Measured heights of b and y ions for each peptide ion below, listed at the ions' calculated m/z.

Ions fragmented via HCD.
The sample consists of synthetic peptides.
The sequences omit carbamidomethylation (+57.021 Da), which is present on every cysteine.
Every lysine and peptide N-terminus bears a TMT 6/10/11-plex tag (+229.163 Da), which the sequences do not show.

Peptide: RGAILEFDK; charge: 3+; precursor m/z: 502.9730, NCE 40
193.639 9 b1 2+
222.150 16 b2 2+
246.155 1 y2 2+
257.669 38 b3 2+
314.211 37 b4 2+
319.689 2 y3 2+
370.753 33 b5 2+
376.276 100 y1
386.271 8 b1
435.274 48 b6 2+
443.293 4 b2
491.303 68 y2
508.808 5 b7 2+
514.330 17 b3
566.322 19 b8 2+
627.414 28 b4
638.371 50 y3
740.498 10 b5
767.414 25 y4
869.541 16 b6
880.498 7 y5
993.582 1 y6
1016.609 2 b7
1121.640 1 y8
1131.636 6 b8

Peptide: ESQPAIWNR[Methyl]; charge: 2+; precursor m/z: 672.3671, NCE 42
189.135 71 y1
303.178 9 y2
359.213 48 b1
446.245 35 b2
489.257 11 y3
574.303 100 b3
602.341 4 y4
671.356 12 b4
673.378 16 y5
742.393 60 b5
770.431 22 y6
855.477 21 b6
898.489 3 y7
985.521 13 y8
1041.557 2 b7

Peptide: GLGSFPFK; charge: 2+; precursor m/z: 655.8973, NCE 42
287.192 60 b1
376.276 99 y1
400.276 30 b2
457.297 39 b3
523.344 14 y2
544.329 87 b4
620.397 100 y3
691.398 39 b5
767.465 11 y4
911.519 4 y6
935.519 3 b7

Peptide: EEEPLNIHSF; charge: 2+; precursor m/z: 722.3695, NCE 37
166.086 2 y1
253.118 2 y2
359.213 7 b1
390.177 12 y3
488.255 14 b2
596.314 2 b8 2+
617.298 70 b3
639.830 2 b9 2+
714.351 15 b4
827.435 35 b5
941.478 100 b6
1054.562 27 b7

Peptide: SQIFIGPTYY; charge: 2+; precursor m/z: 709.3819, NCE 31
182.081 12 y1
317.202 2 b1
345.145 19 y2
445.261 13 b2
543.245 9 y4
558.345 37 b3
600.266 7 y5
705.413 100 b4
818.497 99 b5
875.519 68 b6
972.572 3 b7
1073.619 22 b8

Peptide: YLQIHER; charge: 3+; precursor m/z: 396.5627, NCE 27
175.119 19 y1
221.114 46 y3 2+
277.656 11 y4 2+
304.162 28 y2
393.234 46 b1
441.220 100 y3
442.763 4 b5 2+
506.318 61 b2
554.305 39 y4
634.376 64 b3
682.363 6 y5
747.460 13 b4
795.447 3 y6

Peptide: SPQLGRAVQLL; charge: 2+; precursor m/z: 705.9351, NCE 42
132.102 15 y1
245.186 10 y2
317.202 100 b1
434.764 27 b6 2+
470.282 7 b7 2+
519.817 8 b8 2+
542.314 50 b3
583.846 32 b9 2+
640.388 9 b10 2+
655.398 23 b4
712.419 17 b5
756.473 15 y7
869.557 8 y8
997.615 10 y9
1038.626 5 b8
1094.668 76 y10

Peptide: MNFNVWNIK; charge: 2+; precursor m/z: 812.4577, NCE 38
361.211 50 b1
376.276 100 y1
475.254 49 b2
489.360 38 y2
603.403 46 y3
622.322 24 b3
632.356 3 y8 2+
736.365 72 b4
789.482 57 y4
835.433 55 b5
888.550 13 y5
1002.593 11 y6
1021.513 17 b6
1135.556 24 b7
1149.662 5 y7
1248.640 10 b8
1263.705 9 y8

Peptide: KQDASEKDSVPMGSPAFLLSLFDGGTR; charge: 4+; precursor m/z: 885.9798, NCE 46
175.119 25 y1
276.167 2 y2
294.218 1 b1 2+
333.188 3 y3
358.247 2 b2 2+
390.210 100 y4
415.760 31 b3 2+
451.279 2 b4 2+
492.299 2 b7 3+
494.795 1 b5 2+
505.237 9 y5
530.642 29 b8 3+
559.316 6 b6 2+
559.652 20 b9 3+
587.428 11 b1
592.675 19 b10 3+
625.026 4 b11 3+
652.305 16 y6
668.706 5 b12 3+
687.713 6 b13 3+
715.487 4 b2
716.724 5 b14 3+
737.945 5 b7 2+
765.389 12 y7
795.459 44 b8 2+
830.514 26 b3
838.975 30 b9 2+
852.421 33 y8
859.471 2 b18 3+
888.509 24 b10 2+
965.505 22 y9
1002.556 3 b12 2+
1031.066 4 b13 2+
1074.582 5 b14 2+
1078.589 9 y10
1117.625 5 b6
1225.658 4 y11
1296.695 2 y12
1393.747 3 y13